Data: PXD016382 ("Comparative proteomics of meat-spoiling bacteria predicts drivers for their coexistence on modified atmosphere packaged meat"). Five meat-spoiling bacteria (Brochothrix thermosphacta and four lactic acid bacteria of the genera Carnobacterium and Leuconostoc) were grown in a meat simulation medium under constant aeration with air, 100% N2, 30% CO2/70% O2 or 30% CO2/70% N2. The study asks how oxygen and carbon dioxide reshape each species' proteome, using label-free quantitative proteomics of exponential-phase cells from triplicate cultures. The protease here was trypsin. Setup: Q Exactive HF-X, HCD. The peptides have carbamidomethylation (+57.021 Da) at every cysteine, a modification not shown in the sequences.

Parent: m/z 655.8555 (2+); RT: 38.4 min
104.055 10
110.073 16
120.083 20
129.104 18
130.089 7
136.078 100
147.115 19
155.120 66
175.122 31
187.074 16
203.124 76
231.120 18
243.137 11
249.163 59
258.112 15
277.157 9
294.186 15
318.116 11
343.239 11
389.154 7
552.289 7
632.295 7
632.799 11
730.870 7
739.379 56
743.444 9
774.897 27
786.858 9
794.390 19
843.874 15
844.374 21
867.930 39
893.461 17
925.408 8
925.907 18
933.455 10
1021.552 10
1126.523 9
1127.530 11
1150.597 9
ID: YLRDEAQFIR
Estimated confidence: 0.60
Next best: none found
Peak labels:
104.055 10 none
110.073 16 none
120.083 20 imm(F)
129.104 18 none
130.089 7 none
136.078 100 imm(Y)
147.115 19 none
155.120 66 none
175.122 31 y1
187.074 16 none
203.124 76 none
231.120 18 none
243.137 11 none
249.163 59 a2
258.112 15 none
277.157 9 b2
294.186 15 none
318.116 11 none
343.239 11 none
389.154 7 none
552.289 7 none
632.295 7 none
632.799 11 none
730.870 7 none
739.379 56 none
743.444 9 none
774.897 27 none
786.858 9 none
794.390 19 none
843.874 15 none
844.374 21 none
867.930 39 none
893.461 17 none
925.408 8 none
925.907 18 none
933.455 10 none
1021.552 10 none
1126.523 9 none
1127.530 11 none
1150.597 9 none